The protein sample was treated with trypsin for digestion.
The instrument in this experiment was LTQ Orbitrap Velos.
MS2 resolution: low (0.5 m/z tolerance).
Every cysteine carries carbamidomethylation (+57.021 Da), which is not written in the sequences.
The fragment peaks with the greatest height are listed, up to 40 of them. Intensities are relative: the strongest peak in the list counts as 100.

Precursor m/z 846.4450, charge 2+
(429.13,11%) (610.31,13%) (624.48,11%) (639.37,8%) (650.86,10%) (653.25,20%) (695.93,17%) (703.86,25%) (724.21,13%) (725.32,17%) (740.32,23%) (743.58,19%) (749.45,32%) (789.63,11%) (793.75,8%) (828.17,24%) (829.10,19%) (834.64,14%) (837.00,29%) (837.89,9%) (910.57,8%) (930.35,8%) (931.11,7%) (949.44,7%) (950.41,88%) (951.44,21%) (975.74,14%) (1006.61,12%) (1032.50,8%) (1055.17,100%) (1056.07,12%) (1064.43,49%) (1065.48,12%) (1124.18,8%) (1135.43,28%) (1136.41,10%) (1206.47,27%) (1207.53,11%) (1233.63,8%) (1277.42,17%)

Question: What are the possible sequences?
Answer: TSILAAANPISGHYDR(+6.02) 0.99

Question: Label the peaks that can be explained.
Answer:
653.25 y5
740.32 y6
950.41 y8
1064.43 y9
1135.43 y10
1206.47 y11
1277.42 y12
639.37 y12++
695.93 y13++
1233.63 b13
610.31 b7-H2O
725.32 b8-NH3
951.44 y8 iso1
1065.48 y9 iso1
1136.41 y10 iso1
1207.53 y11 iso1

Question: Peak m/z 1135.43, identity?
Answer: The m/z 1135.43 peak is y10, meaning the last 10 residues (ANPISGHYDR), charge 1+.

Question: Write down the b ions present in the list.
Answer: b13.

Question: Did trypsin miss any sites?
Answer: None were missed.